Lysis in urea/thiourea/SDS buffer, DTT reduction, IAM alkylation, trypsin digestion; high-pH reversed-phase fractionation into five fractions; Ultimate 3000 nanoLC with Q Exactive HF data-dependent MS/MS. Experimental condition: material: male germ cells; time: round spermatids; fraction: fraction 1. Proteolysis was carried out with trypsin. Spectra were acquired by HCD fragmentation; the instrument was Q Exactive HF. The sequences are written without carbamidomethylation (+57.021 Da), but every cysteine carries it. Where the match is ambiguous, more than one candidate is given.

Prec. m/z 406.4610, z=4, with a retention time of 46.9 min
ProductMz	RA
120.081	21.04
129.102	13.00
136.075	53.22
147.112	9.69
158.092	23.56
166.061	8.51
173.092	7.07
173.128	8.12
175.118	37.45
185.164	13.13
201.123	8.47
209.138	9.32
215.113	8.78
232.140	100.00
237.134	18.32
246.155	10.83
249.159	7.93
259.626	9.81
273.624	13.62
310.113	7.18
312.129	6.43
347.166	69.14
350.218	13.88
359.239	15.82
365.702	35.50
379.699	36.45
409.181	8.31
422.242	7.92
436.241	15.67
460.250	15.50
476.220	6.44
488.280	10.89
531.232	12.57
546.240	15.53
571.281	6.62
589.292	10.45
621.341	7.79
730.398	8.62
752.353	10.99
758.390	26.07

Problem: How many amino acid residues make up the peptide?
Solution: The peptide has 14 residues.

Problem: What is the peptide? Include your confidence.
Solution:
* LVHVDGHLYELDGR | firm

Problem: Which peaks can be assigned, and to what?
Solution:
| m/z | ion |
|---|---|
| 136.075 | Imm-Y |
| 158.092 | y1-17 |
| 175.118 | y1 |
| 185.164 | a2 |
| 209.138 | int. VH-28 |
| 215.113 | y2-17 |
| 232.140 | y2 |
| 237.134 | int. VH |
| 310.113 | int. DGH |
| 347.166 | y3 |
| 350.218 | b3 |
| 379.699 | b7^2+ |
| 409.181 | int. HVDG |
| 436.241 | b8^2+ |
| 460.250 | y4 |
| 571.281 | y5-18 |
| 589.292 | y5 |
| 730.398 | a7 |
| 752.353 | y6 |
| 758.390 | b7 |

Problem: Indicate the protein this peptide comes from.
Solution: Ubiquitin carboxyl-terminal hydrolase isozyme L3 (Uchl3, Q9JKB1), residues 173 to 186.

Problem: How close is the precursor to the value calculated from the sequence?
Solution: Computed m/z 406.4626, giving -3.9 ppm error.

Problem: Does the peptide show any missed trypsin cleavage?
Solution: No.

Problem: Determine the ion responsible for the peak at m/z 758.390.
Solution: What appears at m/z 758.390 is b7, namely the first 7 residues (LVHVDGH), charge 1+.